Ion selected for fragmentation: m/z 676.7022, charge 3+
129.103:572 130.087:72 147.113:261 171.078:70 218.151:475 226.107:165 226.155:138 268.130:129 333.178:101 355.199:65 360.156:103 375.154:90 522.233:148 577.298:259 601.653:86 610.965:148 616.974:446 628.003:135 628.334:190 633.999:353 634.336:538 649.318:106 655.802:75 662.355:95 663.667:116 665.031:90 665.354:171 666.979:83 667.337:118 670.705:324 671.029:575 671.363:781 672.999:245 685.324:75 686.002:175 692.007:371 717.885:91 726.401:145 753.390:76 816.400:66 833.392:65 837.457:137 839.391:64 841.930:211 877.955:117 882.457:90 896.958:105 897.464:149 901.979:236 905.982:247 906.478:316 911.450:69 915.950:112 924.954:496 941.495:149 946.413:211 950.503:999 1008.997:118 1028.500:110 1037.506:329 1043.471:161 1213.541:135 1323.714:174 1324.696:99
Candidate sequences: {"KPEKERIEAQNKPFDAK": "99%"}
PTMs: none; Elemental formula: C89H146N26O28; Precursor error: +2.4 ppm; Bonds covered: 8 of 16; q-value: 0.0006; Precursor neutral mass: 2027.085 Da
Fragment ions:
129.103 572 y(1)-18
130.087 72 y(1)-17
147.113 261 y(1)
171.078 70 unknown
218.151 475 y(2)
226.107 165 unknown
226.155 138 b(2)
268.130 129 unknown
333.178 101 y(3)
355.199 65 b(3)
360.156 103 int PFD
375.154 90 unknown
522.233 148 unknown
577.298 259 y(5)
601.653 86 y(15)^3
610.965 148 unknown
616.974 446 unknown
628.003 135 unknown
628.334 190 unknown
633.999 353 unknown
634.336 538 unknown
649.318 106 unknown
655.802 75 unknown
662.355 95 b(11)^2
663.667 116 unknown
665.031 90 unknown
665.354 171 unknown
666.979 83 unknown
667.337 118 unknown
670.705 324 parent-18^3
671.029 575 parent-17^3
671.363 781 parent-17^3 M+1
672.999 245 unknown
685.324 75 unknown
686.002 175 unknown
692.007 371 unknown
717.885 91 b(12)-17^2
726.401 145 b(12)^2
753.390 76 unknown
816.400 66 unknown
833.392 65 unknown
837.457 137 y(14)^2
839.391 64 unknown
841.930 211 unknown
877.955 117 unknown
882.457 90 unknown
896.958 105 unknown
897.464 149 b(15)-17^2
901.979 236 y(15)^2
905.982 247 b(15)^2
906.478 316 b(15)^2 M+1
911.450 69 unknown
915.950 112 unknown
924.954 496 unknown
941.495 149 b(16)^2
946.413 211 unknown
950.503 999 y(16)^2
1008.997 118 unknown
1028.500 110 unknown
1037.506 329 unknown
1043.471 161 unknown
1213.541 135 unknown
1323.714 174 b(11)
1324.696 99 unknown

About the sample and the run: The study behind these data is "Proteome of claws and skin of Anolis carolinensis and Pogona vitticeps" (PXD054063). Species listed for the study: Anolis carolinensis and Pogona vitticeps. The protein sample was treated with trypsin for digestion. These are HCD spectra acquired on Orbitrap Exploris 480.